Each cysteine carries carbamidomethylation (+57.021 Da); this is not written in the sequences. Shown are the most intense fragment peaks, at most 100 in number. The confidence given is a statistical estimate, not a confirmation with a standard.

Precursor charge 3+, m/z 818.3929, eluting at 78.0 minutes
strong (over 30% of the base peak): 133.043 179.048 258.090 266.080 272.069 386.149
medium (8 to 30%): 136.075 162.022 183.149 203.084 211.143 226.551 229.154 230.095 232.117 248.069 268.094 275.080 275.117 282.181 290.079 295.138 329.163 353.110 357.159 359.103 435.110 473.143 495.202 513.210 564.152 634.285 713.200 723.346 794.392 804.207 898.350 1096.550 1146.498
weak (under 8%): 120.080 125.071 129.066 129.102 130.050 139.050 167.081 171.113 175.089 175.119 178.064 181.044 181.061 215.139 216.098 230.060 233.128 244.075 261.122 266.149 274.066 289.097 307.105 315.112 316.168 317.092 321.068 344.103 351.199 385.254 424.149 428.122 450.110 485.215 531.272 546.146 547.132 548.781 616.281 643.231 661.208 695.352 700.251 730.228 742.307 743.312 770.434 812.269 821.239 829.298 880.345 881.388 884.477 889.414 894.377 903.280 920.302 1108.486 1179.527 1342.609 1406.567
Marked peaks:
y(1)+: 175.119
y(3)+: 385.254
y(6)+: 770.434
y(7)+: 884.477
y(9)+: 1096.550
y(9)++: 548.781
y(11)+: 1342.609
b(2)+: 203.084
b(3)+: 316.168
a(2)+: 175.089
imm C(cam): 133.043
imm Y: 136.075
Likeliest peptide: MAITPYYASLMDPDNPKCPIR
Posterior probability: 90%
Mass error: -0.8 ppm
Intensity explained: 11%
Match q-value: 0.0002
Measured neutral mass: 2452.157 Da

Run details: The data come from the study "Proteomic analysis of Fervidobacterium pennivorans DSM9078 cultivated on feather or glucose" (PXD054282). Organism(s): Fervidobacterium pennivorans DSM 9078. Recorded for this sample: strain: DSM 9078; genome: CP003260. Peptides were produced with trypsin as the protease. MS/MS acquired on Orbitrap Exploris 480.